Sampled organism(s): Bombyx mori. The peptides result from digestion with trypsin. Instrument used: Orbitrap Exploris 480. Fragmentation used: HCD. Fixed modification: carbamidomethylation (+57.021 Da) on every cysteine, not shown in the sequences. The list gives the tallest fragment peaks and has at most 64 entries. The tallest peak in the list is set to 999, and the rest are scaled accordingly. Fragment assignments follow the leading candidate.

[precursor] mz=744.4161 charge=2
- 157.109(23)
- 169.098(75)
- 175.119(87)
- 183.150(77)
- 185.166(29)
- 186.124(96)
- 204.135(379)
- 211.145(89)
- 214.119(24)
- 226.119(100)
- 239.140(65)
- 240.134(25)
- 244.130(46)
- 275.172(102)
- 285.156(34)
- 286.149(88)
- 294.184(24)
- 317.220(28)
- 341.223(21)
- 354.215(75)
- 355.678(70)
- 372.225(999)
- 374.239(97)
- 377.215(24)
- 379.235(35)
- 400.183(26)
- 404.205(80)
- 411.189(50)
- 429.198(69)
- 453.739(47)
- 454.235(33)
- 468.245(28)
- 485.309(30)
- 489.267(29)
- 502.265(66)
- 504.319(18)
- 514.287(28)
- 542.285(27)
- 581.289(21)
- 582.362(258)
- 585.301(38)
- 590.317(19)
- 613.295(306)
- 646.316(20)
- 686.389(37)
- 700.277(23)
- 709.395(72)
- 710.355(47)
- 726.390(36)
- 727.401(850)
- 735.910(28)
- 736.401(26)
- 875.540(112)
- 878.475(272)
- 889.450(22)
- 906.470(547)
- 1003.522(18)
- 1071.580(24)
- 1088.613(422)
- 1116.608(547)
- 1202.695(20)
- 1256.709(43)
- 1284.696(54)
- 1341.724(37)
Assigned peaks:
169.098  int PA
183.150  int PL-CO
186.124  y2-H2O
204.135  y2
211.145  int PL
226.119  int PAG
275.172  y3
286.149  b2
294.184  int PPV
341.223  y7²⁺
354.215  y4-H2O
372.225  y4
379.235  int PLPA
404.205  b7²⁺
453.739  b8²⁺
485.309  y5
502.265  b9²⁺
504.319  int PPVPL
582.362  y6
585.301  a5
613.295  b5
710.355  b6
735.910  p-NH3²⁺
875.540  y9
878.475  a8
889.450  b8-NH3
906.470  b8
1003.522  b9
1088.613  a10
1116.608  b10
1256.709  a12
1284.696  b12
1341.724  b13
Rank 1: REPTEPPVPLPAGK, probability 0.99
Elemental formula: C67H110N18O20
Calculated mass: 1486.8144 Da
Precursor error: +2.2 ppm
Matched intensity: 72%
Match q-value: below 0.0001